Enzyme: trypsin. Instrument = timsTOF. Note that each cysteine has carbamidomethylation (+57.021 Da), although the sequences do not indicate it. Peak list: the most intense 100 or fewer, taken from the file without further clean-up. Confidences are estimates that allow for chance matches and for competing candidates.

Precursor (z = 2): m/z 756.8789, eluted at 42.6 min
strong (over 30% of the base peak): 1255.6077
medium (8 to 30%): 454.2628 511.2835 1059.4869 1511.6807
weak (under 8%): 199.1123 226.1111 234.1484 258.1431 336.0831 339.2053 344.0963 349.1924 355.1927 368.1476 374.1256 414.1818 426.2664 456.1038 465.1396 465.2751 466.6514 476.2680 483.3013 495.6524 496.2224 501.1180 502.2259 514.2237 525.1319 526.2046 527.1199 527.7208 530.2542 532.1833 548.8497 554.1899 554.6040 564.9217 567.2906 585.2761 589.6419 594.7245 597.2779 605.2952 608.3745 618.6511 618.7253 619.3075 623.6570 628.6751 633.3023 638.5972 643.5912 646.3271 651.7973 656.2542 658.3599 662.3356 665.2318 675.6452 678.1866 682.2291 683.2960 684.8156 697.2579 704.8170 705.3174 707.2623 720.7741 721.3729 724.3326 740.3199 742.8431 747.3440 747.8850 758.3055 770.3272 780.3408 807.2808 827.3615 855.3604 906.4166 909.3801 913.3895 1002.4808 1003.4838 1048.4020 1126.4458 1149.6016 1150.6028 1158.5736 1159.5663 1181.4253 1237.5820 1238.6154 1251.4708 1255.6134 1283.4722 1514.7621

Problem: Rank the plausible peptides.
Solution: SGLPVGPENGEELSK (almost certain)

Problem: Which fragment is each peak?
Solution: y2+ 234.15 | b3+ 258.14 | b4+ 355.19 | a5+ 426.27 | b5+ 454.26 | y4+ 476.27 | b6+ 511.28 | y10++ 530.25 | y12-H2O++ 619.31 | y6+ 662.34 | precursor-H2O++ 747.89 | y9+ 1002.48 | y10+ 1059.49 | y11+ 1158.57 | y12-H2O+ 1237.58 | y12+ 1255.61

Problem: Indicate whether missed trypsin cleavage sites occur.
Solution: No missed sites.

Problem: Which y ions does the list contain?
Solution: y2, y4, y6, y9, y10, y11 and y12.